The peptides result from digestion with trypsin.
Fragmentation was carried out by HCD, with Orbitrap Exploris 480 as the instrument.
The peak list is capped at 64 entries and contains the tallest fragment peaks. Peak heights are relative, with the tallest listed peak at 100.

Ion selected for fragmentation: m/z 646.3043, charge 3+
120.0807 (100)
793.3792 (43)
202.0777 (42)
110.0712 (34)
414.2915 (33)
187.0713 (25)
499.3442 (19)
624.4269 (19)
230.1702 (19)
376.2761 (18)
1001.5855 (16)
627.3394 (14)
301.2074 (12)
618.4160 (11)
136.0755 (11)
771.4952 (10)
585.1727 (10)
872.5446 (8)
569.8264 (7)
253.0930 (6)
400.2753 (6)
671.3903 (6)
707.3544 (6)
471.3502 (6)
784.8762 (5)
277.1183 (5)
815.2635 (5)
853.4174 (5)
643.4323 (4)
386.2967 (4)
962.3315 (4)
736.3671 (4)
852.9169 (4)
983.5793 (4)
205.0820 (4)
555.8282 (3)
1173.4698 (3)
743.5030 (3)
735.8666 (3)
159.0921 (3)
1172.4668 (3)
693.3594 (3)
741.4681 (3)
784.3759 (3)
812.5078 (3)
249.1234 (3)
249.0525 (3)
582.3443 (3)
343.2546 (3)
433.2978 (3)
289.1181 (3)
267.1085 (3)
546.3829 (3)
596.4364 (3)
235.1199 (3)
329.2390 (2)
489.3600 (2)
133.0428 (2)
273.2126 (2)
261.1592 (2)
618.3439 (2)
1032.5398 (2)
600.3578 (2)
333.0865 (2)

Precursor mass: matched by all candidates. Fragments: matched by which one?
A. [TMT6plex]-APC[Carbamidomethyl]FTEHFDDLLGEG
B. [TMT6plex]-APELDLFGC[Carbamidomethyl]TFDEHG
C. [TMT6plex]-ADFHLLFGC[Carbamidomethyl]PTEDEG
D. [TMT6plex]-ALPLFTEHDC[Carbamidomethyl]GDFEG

D, i.e. [TMT6plex]-ALPLFTEHDC[Carbamidomethyl]GDFEG.

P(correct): 99%
Assigned peaks: 110.0712: imm(H); 120.0807: imm(F); 133.0428: imm(C(cam)); 187.0713: y2-H2O+; 205.0820: y2+; 230.1702: intact tag; 249.1234: internal-FT; 253.0930: internal-HD; 261.1592: internal-LF; 267.1085: internal-EH; 273.2126: a1+; 277.1183: internal-FE; 301.2074: b1+; 333.0865: internal-DC[Carbamidomethyl]G; 386.2967: a2+; 414.2915: b2+; 569.8264: b8++; 596.4364: a4+; 624.4269: b4+; 627.3394: b9++; 707.3544: b10++; 735.8666: b11++; 736.3671: b11++ M+1; 743.5030: a5+; 771.4952: b5+; 784.3759: b12-H2O++; 784.8762: b12-H2O++ M+1; 793.3792: b12++; 872.5446: b6+; 983.5793: b7-H2O+; 1001.5855: b7+